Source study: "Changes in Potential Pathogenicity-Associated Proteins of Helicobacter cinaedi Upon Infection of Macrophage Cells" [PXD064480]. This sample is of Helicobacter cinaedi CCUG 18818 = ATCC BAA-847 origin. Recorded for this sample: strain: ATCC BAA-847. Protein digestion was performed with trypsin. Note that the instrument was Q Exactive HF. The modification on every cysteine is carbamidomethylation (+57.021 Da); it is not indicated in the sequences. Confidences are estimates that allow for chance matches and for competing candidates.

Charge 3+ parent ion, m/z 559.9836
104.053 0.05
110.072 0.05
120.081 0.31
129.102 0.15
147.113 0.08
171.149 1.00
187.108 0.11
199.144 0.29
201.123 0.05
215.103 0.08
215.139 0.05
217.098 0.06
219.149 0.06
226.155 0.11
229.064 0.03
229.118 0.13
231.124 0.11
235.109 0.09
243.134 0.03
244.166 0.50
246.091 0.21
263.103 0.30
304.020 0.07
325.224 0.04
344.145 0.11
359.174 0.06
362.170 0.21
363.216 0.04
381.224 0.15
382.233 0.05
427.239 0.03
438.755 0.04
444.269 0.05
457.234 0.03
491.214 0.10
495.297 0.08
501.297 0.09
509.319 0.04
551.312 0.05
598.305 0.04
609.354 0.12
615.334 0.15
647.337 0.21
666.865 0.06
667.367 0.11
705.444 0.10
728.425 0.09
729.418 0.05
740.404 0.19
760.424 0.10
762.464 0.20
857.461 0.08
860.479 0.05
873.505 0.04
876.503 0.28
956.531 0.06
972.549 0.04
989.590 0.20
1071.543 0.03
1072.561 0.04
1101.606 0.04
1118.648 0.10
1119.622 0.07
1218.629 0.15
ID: VVFDVELNGPVKHPK
Reliability: 99%
Theoretical neutral mass: 1676.9250 Da | Precursor error: +2.4 ppm | Matched intensity: 70% | Species: Helicobacter cinaedi | Neutral mass: 1676.929 Da | Stretches of unproven order: V5-E6, P10-V11
Ion assignments:
110.07	immonium H
120.08	immonium F
129.10	y(1)-H2O
147.11	y(1)
171.15	a(2)
187.11	int. DV-CO
199.14	b(2)
201.12	int. VE-CO
215.10	int. DV
215.14	int. EL-CO
226.16	y(2)-H2O
229.12	int. VE
235.11	int. FD-CO
243.13	int. EL
244.17	y(2)
263.10	int. FD
325.22	int. PVK
344.15	int. DVE
362.17	int. VFD
363.22	y(3)-H2O
381.22	y(3)
438.76	y(8)++
491.21	int. FDVE
495.30	y(9)++
509.32	y(4)
551.31	y(10)-NH3++
609.35	y(11)++
666.87	y(12)++
705.44	y(6)
740.40	y(13)++
762.46	y(7)
876.50	y(8)
989.59	y(9)
1101.61	y(10)-NH3